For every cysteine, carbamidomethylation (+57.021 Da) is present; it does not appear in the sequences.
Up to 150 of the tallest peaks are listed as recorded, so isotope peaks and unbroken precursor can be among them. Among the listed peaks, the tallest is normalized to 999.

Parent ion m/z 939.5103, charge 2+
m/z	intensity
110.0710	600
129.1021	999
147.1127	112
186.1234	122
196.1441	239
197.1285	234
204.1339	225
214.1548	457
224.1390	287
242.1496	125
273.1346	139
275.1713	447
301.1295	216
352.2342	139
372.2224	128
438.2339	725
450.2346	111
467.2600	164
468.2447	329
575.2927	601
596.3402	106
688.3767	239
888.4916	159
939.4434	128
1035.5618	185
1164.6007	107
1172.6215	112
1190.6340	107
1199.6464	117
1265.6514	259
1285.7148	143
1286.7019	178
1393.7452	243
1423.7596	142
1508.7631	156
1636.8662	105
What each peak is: 147.11 y1 +K, 204.13 y2 +G, 275.17 y3 +A, 438.23 y4 +Y, 575.29 y5 +H, 688.38 y6 +I, 888.49 y8 +SI, 1035.56 y9 +F, 1164.60 y10 +E, 1265.65 y11 +T, 1393.75 y12 +K, 1508.76 y13 +D, 1636.87 y14 +K, 242.15 b2 +QL, 1190.63 b10, 129.10 y1-H2O, 186.12 y2-H2O, 224.14 b2-H2O, 352.23 b3-H2O, 467.26 b4-H2O, 468.24 b4-NH3, 596.34 b5-NH3, 1172.62 b10-H2O, 1285.71 b11-H2O, 1286.70 b11-NH3, 1423.76 b12-NH3, 214.15 a2, 273.13 int. HY-CO, 301.13 int. HY, 372.22 int. KDK, 110.07 immonium H
What it could be:
#1 QLKDKTEFSIIHYAGK (99%)
Modified residues: none
Mass error: +0.7 ppm
Share of listed intensity explained: 91%
Cleavages seen: 13 of 15
Order not fixed by the main ion series: Q1-L2, S9-I10

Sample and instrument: Taxonomy: Homo sapiens. Experimental condition: clinical group: histologically normal; time: adult; material: rectum; extract: basic reversed-phase peptide fractionation; method: basic reversed-phase fractionation, LTQ Orbitrap Elite; fraction: 14. The proteins underwent trypsin digestion. MS/MS fragmentation: HCD.